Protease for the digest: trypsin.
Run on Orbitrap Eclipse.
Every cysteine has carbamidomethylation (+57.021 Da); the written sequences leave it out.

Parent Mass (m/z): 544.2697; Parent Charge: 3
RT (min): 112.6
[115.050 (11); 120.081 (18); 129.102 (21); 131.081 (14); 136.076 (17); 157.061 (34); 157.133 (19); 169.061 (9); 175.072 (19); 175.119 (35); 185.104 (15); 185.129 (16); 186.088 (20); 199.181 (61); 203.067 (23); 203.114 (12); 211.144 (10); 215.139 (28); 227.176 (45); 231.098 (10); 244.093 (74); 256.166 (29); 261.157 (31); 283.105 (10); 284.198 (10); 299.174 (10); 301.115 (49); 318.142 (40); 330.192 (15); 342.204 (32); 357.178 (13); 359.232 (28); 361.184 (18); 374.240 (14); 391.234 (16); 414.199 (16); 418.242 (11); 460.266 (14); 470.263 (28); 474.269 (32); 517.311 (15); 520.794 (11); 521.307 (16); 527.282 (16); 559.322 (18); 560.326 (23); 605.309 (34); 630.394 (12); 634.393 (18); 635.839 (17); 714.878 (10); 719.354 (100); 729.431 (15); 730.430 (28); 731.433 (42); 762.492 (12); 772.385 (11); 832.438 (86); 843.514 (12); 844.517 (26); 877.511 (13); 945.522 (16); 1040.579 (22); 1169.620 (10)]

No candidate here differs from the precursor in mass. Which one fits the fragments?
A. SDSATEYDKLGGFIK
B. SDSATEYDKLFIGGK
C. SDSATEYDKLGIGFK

Choice B, SDSATEYDKLFIGGK. Count of matched b and y ions: 12 for A, 14 for B and 12 for C.

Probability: 0.99
What each peak is:
120.08	imm F
129.10	y1-H2O
131.08	y3++
136.08	imm Y
175.07	a2
203.07	b2
261.16	y3
374.24	y4
520.79	y9++
521.31	y5
634.39	y6
635.84	y11++
714.88	y13++
762.49	y7
772.39	y14++
877.51	y8
1040.58	y9
1169.62	y10
Likely interfering peptide: AAILNMIADR (2+, m/z 544.30): y1 175.12, b3 256.17, y3 361.18, y4 474.27, y5 605.31, y6 719.35, y7 832.44, y8 945.52